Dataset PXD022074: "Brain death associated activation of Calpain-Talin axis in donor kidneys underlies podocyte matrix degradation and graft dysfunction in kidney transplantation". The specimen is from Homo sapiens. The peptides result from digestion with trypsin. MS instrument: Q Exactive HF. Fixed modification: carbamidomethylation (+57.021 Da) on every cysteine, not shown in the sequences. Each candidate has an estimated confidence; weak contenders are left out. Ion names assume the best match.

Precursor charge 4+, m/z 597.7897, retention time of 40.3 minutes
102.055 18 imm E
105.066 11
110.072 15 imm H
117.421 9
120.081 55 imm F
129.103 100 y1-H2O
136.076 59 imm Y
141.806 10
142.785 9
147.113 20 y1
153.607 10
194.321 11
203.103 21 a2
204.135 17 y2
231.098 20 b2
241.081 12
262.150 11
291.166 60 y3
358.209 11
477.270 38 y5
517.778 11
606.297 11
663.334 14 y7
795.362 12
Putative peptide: TEDGKVEKHYLFYDGESVSGK
Est. probability: 0.90
Modifications: none | Calculated monoisotopic mass: 2387.1281 Da | Error: +0.7 ppm | Intensity explained: 77% | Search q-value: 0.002 | Order not fixed by the main ion series: T1-E2, D3-D14, G15-E16, S17-V18